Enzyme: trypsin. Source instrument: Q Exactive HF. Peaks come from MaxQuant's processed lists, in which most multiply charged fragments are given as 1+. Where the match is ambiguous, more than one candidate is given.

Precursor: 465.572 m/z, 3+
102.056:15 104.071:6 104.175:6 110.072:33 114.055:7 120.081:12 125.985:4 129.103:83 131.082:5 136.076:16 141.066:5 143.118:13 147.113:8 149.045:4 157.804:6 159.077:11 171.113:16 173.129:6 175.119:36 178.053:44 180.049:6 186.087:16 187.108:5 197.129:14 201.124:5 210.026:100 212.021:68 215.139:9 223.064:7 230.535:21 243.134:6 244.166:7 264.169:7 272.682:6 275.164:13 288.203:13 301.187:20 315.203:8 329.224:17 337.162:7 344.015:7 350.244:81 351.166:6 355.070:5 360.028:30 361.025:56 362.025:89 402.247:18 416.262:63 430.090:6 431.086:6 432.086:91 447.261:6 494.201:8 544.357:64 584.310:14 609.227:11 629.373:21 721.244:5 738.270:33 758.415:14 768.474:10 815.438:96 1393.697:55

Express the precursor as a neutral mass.
Neutral mass: 1393.694 Da; formula: (m/z − 1.00728) × 3.

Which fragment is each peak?
175.119: y1 +R, 288.203: y2 +L, 416.262: y3 +Q, 544.357: y4 +K, 272.682: y4^2, 329.224: y5^2 +I, 584.310: y9^2, 114.055: b1 +[Acetyl]-A, 494.201: b4 +NHE, 609.227: b5 +D, 738.270: b6 +E, 264.169: y4-NH3^2, 768.474: y6-H2O, 721.244: b6-NH3, 337.162: a3, 102.056: Imm-E, 110.072: Imm-H

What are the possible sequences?
  [Acetyl]-ANHEDEIKQLR (confidence 0.99)

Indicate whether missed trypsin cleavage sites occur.
1 in total, after K8.

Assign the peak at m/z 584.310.
m/z 584.310 = y9^2; the last 9 residues (HEDEIKQLR), charge 2+.